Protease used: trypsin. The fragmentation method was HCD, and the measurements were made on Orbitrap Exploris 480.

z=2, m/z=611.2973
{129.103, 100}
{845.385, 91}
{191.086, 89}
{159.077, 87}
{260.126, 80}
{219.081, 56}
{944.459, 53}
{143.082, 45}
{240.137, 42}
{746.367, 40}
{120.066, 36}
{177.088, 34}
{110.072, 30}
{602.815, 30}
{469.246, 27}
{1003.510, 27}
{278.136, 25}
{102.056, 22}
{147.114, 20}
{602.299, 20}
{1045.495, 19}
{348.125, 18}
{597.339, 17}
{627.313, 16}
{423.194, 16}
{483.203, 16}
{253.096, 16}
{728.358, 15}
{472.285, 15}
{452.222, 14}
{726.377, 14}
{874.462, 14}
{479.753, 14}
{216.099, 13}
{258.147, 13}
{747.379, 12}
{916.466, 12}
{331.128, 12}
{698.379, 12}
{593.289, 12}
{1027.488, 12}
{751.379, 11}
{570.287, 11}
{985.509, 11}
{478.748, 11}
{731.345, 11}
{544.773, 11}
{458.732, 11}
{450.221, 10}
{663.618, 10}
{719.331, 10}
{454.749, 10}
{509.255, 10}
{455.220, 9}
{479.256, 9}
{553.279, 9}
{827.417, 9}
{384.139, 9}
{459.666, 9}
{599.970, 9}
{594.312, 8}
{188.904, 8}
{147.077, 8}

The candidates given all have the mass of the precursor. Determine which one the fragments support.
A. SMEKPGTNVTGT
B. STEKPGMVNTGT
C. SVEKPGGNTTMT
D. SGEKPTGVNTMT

Option A: SMEKPGTNVTGT.

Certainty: 99%
Matched peaks:
y1-H2O+: 102.056
y1+: 120.066
y2-H2O+: 159.077
y2+: 177.088
a2+: 191.086
internal TN: 216.099
b2+: 219.081
internal EK-H2O: 240.137
internal EK: 258.147
y3-H2O+: 260.126
y3+: 278.136
b3+: 348.125
b8++: 423.194
internal PGTNV: 469.246
internal PGTNVT: 570.287
parent-H2O++: 602.299
y8-H2O+: 728.358
b7+: 731.345
y8+: 746.367
b8+: 845.385
y9+: 874.462
a9+: 916.466
b9+: 944.459
y10-H2O+: 985.509
y10+: 1003.510
b10-H2O+: 1027.488
b10+: 1045.495